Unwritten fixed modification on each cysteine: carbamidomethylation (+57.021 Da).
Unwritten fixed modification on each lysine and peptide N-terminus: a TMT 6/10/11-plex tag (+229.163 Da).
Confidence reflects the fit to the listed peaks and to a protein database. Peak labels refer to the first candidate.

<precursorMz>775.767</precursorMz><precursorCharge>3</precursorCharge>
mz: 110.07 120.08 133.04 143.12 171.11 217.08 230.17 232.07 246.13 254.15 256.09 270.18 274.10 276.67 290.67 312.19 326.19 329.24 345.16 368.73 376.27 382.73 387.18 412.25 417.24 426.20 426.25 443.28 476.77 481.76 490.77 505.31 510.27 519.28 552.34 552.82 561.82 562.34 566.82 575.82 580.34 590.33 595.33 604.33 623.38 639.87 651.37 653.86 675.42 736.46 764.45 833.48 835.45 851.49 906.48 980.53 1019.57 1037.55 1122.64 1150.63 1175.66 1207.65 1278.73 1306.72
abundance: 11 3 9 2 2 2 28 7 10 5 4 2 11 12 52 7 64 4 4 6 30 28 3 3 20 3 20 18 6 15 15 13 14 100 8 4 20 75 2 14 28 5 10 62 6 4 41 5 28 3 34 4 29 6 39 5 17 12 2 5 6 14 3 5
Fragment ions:
b8^2	519.28
y3	562.34
b4^2	326.19
b10^2	604.33
b3^2	290.67
b4	651.37
y6	906.48
b5	764.45
y1	376.27
y5	835.45
y4	675.42
b5^2	382.73
tag ion	230.17
b3	580.34
b6-H2O^2	417.24
b6^2	426.25
b2	443.28
y7	1019.57
b7^2	490.77
b7-H2O^2	481.76
b10	1207.65
b9^2	575.82
b8-H2O^2	510.27
y2	505.31
b8	1037.55
Imm-H	110.07
int SEG	274.10
b10-H2O^2	595.33
Imm-C(cam)	133.04
a3	552.34
int AC	232.07
a4	623.38
b6	851.49
y9	1175.66
b7	980.53
b11^2	653.86
b9	1150.63
b11	1306.72
b1	329.24
int IAC	345.16
int SEG-H2O	256.09
b6-H2O	833.48
int LSEG	387.18
a5	736.46
a11	1278.73
int GL-CO	143.12
int GL	171.11
a9	1122.64
b9-H2O^2	566.82
int LGV	270.18
int SE	217.08
Rank 1: VNHALSEGLGVIACIGEK - very strong, 99%
Calculated mass: 2324.2928 Da; Matched intensity: 91%; Cleavages seen: 17 of 17; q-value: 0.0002; Neutral mass: 2324.279 Da; Residues whose order the peaks leave open: none

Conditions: Protein digestion was performed with trypsin. Acquired with HCD fragmentation.